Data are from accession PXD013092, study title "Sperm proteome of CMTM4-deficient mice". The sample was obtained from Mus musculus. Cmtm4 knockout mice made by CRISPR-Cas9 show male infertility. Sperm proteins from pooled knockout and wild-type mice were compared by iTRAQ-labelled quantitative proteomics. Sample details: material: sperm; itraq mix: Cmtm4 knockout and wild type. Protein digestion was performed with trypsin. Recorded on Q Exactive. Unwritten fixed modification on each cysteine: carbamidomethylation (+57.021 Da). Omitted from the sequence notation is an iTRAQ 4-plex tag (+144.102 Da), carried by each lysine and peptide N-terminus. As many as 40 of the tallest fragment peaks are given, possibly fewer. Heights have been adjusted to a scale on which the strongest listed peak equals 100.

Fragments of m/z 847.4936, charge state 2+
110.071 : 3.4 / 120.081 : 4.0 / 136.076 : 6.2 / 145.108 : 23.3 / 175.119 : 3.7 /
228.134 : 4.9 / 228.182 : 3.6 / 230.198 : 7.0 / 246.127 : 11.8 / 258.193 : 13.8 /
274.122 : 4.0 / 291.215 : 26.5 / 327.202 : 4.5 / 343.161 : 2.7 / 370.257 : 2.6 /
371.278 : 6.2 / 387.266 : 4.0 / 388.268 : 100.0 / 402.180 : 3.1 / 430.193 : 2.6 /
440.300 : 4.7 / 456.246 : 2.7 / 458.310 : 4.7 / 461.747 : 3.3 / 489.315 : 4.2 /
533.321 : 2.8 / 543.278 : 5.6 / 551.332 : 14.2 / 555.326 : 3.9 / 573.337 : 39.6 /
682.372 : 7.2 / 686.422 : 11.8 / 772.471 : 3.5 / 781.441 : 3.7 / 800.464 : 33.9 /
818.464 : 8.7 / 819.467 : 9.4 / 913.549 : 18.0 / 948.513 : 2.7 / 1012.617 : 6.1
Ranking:
1. ILSDLNLVMYPK [0.99]
Elemental formula: C73[13C]6H132N16[15N]2O20S | Monoisotopic mass: 1692.9728 Da | Intensity explained: 83% | Source protein: F-actin-capping protein subunit alpha-3 (Capza3, P70190) | Measured neutral mass: 1692.973 Da | Residues the ladder does not order: none
Explained peaks: 291.215 is y(1); 388.268 is y(2); 551.332 is y(3); 682.372 is y(4); 781.441 is y(5); 258.193 is b(1); 371.278 is b(2); 458.310 is b(3); 573.337 is b(4); 686.422 is b(5); 800.464 is b(6); 913.549 is b(7); 1012.617 is b(8); 370.257 is y(2)-H2O; 533.321 is y(3)-H2O; 440.300 is b(3)-H2O; 555.326 is b(4)-H2O; 230.198 is a(1); 772.471 is a(6); 228.134 is int LN; 327.202 is int NLV; 343.161 is int DLN; 430.193 is int SDLN; 456.246 is int DLNL; 136.076 is Imm-Y; 145.108 is whole tag